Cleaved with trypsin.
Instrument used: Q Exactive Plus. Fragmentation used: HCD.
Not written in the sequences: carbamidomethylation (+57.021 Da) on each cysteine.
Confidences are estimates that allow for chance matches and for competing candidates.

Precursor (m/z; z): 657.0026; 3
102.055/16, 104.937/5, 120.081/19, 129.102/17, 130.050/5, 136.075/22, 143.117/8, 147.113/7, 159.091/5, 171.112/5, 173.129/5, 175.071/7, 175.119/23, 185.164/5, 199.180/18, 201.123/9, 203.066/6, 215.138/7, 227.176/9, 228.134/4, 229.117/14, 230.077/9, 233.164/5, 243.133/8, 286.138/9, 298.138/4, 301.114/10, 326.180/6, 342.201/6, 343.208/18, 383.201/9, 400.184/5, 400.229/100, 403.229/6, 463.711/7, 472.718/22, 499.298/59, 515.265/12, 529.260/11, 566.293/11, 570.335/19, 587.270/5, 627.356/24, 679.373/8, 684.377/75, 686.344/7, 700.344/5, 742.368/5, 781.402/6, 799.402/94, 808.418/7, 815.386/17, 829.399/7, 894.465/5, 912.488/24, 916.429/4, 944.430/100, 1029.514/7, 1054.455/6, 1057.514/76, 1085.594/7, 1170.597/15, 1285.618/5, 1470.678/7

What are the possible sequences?
#1 DSLDRVEEILDGGAVGPAR, probability 0.99

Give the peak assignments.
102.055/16 Imm-E, 104.937/5 none, 120.081/19 none, 129.102/17 none, 130.050/5 none, 136.075/22 none, 143.117/8 internal AV-28, 147.113/7 none, 159.091/5 none, 171.112/5 internal AV, 173.129/5 internal SL-28, 175.071/7 a2, 175.119/23 y1, 185.164/5 none, 199.180/18 internal IL-28, 201.123/9 internal SL, 203.066/6 b2, 215.138/7 internal EI-28, 227.176/9 internal IL, 228.134/4 internal GAV, 229.117/14 internal LD, 230.077/9 internal DGG, 233.164/5 none, 243.133/8 internal EI, 286.138/9 internal LDG, 298.138/4 b3-18, 301.114/10 internal DGGA, 326.180/6 y3-17, 342.201/6 internal ILD, 343.208/18 y3, 383.201/9 y4-17, 400.184/5 none, 400.229/100 y4, 403.229/6 none, 463.711/7 b8-18(2+), 472.718/22 b8(2+), 499.298/59 y5, 515.265/12 none, 529.260/11 b9(2+), 566.293/11 none, 570.335/19 y6, 587.270/5 none, 627.356/24 y7, 679.373/8 none, 684.377/75 y8, 686.344/7 b6, 700.344/5 none, 742.368/5 none, 781.402/6 none, 799.402/94 y9, 808.418/7 none, 815.386/17 b7, 829.399/7 none, 894.465/5 none, 912.488/24 y10, 916.429/4 a8, 944.430/100 b8, 1029.514/7 a9, 1054.455/6 none, 1057.514/76 b9, 1085.594/7 none, 1170.597/15 b10, 1285.618/5 b11, 1470.678/7 none

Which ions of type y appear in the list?
y1, y3, y4, y5, y6, y7, y8, y9 and y10.

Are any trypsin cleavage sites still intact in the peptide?
Count: 1. Location: after R5.